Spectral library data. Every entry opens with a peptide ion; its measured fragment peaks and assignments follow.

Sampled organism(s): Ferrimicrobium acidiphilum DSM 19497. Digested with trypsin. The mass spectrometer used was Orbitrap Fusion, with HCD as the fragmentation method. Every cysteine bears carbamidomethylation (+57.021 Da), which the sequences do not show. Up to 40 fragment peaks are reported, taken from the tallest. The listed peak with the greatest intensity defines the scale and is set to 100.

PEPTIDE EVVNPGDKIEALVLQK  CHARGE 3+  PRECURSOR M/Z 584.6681
147.1127 2 y1+
183.1129 7
201.1236 18 a2+
211.1078 4 b2-H2O+
214.1188 12 internal-VN
229.1186 10 b2+
258.1453 2 y2-NH3+
270.1088 2 internal-PGD
275.1718 4 y2+
282.1818 3
310.1767 8 b3-H2O+
379.1984 6
388.2562 9 y3+
398.2042 6 internal-PGDK
424.2195 4 b4-H2O+
437.5952 9
475.6093 3 y13+++
487.3250 9 y4+
572.9914 3
600.4091 6 y5+
607.3619 6 y11++
640.3310 3 internal-PGDKIE
646.8839 4 y12-H2O++
647.3819 4 y12-NH3++
655.8890 100 y12++
671.4465 12 y6+
703.9063 3 y13-H2O++
704.3995 6 y13-NH3++
711.3666 3
712.9102 33 y13++
718.3950 2
762.4444 34 y14++
767.9288 3
800.4887 14 y7+
824.4517 3
913.5721 7 y8+
923.5200 4
934.5010 3 b9-H2O+
1036.6033 3
1037.5858 3
Confidence: confident

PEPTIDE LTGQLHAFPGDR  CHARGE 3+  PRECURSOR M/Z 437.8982
120.0802 5 imm. F
125.1069 5
142.1221 15
152.1067 9
169.0607 4
169.1332 5
175.1184 18 y1+
186.0870 13 internal-GQ
187.1435 28 a2+
209.1027 4 internal-HA
215.1386 13 b2+
251.1511 5 internal-LH
287.1350 15 internal-TGQ
400.1971 47 y7++
408.2350 6
427.1932 6 y4-NH3+
436.2286 7 internal-GQLH
444.2203 52 y4+
456.7373 13 y8++
461.2345 5
479.2726 4
507.2679 6
509.2829 8
512.2571 8 y9-NH3++
537.2793 8
540.7690 4 y10-NH3++
549.2789 81 y10++
561.3083 5
590.7990 8 y11-H2O++
591.2905 55 y5+
599.8022 100 y11++
604.7952 9
605.2965 10
608.3167 14
654.3362 6
662.3271 78 y6+
755.3862 9
799.3853 60 y7+
912.4693 16 y8+
1024.4790 6
Confidence: confident